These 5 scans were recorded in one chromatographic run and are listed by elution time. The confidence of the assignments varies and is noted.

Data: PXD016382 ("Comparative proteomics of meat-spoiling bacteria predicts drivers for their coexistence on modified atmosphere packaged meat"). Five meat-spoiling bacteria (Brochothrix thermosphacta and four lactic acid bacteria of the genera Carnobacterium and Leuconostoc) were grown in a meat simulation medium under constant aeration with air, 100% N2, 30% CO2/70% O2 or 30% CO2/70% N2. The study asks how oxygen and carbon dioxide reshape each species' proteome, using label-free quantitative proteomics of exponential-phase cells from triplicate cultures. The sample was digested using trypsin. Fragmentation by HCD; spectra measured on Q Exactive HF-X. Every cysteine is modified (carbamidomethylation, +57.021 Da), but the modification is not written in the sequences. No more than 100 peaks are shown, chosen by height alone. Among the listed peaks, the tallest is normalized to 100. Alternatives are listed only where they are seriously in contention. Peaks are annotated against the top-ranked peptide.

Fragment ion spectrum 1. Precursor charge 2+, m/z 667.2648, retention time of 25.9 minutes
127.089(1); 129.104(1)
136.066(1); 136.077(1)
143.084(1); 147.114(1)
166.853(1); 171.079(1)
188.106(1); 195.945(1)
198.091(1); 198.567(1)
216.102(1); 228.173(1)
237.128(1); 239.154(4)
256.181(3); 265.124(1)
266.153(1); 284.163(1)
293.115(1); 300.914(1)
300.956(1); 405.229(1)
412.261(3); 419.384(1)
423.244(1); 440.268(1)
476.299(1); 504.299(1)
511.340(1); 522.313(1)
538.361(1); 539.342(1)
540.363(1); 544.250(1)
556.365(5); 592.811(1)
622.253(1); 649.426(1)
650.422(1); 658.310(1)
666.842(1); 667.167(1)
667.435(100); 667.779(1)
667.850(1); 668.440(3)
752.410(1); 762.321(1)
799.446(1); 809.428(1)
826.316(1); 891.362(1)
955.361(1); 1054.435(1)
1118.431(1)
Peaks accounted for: 147.114 y1 +K, 622.253 y5, 826.316 y7 +GM(+15.99), 955.361 y8 +E, 1118.431 y9 +Y, 216.102 b2 +NT, 129.104 y1-18, 762.321 y7-64, 891.362 y8-64, 198.091 b2-18, 188.106 a2, 136.077 Y immonium
Possible peptides:
#1 NTYEGM(+15.99)DDMNK: 70%
#2 NTYEGMDDM(+15.99)NK: 20%
The site of the modification is ambiguous.
Neutral mass: 1332.515 Da

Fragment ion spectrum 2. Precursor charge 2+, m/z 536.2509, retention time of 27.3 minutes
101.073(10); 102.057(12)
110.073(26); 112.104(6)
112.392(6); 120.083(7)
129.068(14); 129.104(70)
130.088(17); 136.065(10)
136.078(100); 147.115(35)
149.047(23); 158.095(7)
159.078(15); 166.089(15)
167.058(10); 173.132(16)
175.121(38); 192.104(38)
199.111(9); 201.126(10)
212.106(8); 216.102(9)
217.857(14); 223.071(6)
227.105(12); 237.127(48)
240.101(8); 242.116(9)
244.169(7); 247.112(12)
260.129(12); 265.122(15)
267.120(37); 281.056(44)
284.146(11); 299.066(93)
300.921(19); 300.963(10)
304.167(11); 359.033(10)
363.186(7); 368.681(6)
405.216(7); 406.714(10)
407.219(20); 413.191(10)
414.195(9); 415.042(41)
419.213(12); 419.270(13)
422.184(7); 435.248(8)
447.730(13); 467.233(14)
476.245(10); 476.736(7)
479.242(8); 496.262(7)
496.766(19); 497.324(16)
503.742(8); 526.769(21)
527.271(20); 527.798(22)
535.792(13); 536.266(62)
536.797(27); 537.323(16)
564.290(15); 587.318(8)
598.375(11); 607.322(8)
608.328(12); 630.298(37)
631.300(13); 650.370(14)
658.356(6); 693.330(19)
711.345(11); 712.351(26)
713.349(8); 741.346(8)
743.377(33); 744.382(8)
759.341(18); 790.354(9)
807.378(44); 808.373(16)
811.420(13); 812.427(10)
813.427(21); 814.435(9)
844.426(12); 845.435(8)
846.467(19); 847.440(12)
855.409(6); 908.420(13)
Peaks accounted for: 175.121 y1 +R, 435.248 y3 +M(+15.99)I, 564.290 y4 +E, 693.330 y5 +E, 807.378 y6 +N, 908.420 y7 +T, 265.122 b2 +YT, 158.095 y1-17, 743.377 y6-64, 790.354 y6-17, 844.426 y7-64, 247.112 b2-18, 237.127 a2, 102.057 E immonium, 136.078 Y immonium, 744.382 y6-64 13C, 845.435 y7-64 13C
Possible peptides:
#1 YTNEEM(+15.99)IR: 99%
Calculated mass: 1070.4703 Da
Precursor error: +15.8 ppm
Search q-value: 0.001
Taxon: Brochothrix thermosphacta
Neutral mass: 1070.487 Da

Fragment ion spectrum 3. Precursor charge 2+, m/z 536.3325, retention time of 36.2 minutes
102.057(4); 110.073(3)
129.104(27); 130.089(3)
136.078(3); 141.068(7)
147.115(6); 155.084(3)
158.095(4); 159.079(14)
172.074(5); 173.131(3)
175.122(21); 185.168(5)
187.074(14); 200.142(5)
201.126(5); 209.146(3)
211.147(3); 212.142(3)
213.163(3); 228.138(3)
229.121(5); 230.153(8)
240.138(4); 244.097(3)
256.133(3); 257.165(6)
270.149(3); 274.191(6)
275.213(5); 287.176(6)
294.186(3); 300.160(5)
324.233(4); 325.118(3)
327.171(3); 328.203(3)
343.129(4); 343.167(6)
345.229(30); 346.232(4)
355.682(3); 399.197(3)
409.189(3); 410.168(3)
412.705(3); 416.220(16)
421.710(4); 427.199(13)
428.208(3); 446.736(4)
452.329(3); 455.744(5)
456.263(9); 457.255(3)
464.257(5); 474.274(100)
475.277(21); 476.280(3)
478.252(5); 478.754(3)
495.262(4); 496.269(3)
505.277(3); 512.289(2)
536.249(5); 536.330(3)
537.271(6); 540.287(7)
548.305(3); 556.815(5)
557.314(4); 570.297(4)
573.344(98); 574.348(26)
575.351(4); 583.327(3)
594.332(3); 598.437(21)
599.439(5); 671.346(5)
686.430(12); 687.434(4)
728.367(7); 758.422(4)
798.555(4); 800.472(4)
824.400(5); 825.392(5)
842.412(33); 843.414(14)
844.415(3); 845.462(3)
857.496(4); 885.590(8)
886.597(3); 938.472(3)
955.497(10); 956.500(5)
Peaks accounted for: 147.115 y1 +K, 275.213 y2 +K, 598.437 y5 +PLI, 798.555 y7 +SI, 885.590 y8 +S, 187.074 b2 +GE, 129.104 y1-18, 130.089 y1-17, 343.129 b4-18, 159.079 a2, 536.330 precursor(2+), 102.057 E immonium, 599.439 y5 13C, 886.597 y8 13C
Possible peptides:
#1 GESSIPLIKK: 90%
Calculated mass: 1070.6336 Da
Precursor error: +15.7 ppm
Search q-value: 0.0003
Neutral mass: 1070.650 Da

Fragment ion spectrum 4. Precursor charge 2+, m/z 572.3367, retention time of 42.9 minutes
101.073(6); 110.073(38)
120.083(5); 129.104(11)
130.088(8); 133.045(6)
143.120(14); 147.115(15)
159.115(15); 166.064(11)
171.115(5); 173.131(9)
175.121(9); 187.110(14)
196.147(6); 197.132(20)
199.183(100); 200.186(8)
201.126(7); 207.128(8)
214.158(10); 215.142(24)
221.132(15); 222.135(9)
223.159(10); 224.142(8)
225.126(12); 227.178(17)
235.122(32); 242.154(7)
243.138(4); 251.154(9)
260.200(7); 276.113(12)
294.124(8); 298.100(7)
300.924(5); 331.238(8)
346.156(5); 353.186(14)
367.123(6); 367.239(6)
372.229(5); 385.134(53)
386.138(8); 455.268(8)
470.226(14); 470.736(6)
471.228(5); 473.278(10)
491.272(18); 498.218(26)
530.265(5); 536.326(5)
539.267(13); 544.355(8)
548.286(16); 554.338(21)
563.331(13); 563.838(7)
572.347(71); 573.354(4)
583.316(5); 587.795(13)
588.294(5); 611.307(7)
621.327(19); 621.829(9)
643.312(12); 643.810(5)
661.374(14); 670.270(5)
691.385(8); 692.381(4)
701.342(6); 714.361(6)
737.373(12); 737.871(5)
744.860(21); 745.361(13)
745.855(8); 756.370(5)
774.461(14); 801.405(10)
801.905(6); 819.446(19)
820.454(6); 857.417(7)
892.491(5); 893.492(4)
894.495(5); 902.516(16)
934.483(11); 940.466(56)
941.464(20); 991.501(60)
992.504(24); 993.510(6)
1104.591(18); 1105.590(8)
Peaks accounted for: 175.121 y1 +R, 548.286 y5, 661.374 y6 +L, 774.461 y7 +L, 902.516 y8 +Q, 242.154 b2 +QL, 224.142 b2-18, 225.126 b2-17, 353.186 b3-17, 101.073 a1, 214.158 a2, 563.331 precursor-18(2+), 563.838 precursor-18(2+) 13C
Possible peptides:
#1 QLQLLTNSAR: 90%
Calculated mass: 1142.6408 Da
Precursor error: +15.8 ppm
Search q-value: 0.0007
Taxon: Brochothrix thermosphacta
Neutral mass: 1142.659 Da

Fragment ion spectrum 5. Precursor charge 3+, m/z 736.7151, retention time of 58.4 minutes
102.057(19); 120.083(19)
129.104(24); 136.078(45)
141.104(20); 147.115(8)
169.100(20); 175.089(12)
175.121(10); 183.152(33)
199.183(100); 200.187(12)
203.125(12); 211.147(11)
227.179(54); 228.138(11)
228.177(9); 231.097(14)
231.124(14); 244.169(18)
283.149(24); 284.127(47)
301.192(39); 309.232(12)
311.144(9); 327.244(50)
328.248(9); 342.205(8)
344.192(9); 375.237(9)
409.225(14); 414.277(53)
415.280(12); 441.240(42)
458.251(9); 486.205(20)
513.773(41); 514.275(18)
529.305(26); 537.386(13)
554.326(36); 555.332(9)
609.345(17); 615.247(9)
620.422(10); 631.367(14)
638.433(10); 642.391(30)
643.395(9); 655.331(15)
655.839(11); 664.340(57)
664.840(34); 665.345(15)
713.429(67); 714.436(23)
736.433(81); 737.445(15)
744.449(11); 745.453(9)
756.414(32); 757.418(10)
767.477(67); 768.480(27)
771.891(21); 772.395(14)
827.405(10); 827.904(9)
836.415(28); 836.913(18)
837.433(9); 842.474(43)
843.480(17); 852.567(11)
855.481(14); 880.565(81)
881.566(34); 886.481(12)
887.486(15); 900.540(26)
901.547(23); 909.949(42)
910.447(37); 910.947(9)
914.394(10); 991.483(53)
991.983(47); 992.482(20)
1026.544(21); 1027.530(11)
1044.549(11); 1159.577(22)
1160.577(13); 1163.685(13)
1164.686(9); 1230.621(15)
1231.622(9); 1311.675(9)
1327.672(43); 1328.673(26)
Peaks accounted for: 175.121 y1 +R, 409.225 y3 +SF, 609.345 y5 +SI, 756.414 y6 +F, 855.481 y7 +V, 771.891 y13(2+), 836.415 y14(2+) +E, 909.949 y15(2+) +F, 991.483 y16(2+) +Y, 227.179 b2 +LL, 827.405 y14-18(2+), 199.183 a2, 102.057 E immonium, 120.083 F immonium, 136.078 Y immonium, 200.187 a2 13C, 757.418 y6 13C, 772.395 y13(2+) 13C, 827.904 y14-18(2+) 13C, 836.913 y14(2+) 13C, 910.447 y15(2+) 13C, 910.947 y15(2+) 13C2, 991.983 y16(2+) 13C, 992.482 y16(2+) 13C2
Possible peptides:
#1 LLYFENDDTNKVFSISFR: 99%
Calculated mass: 2207.0899 Da
Precursor error: +15.2 ppm
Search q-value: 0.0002
Neutral mass: 2207.123 Da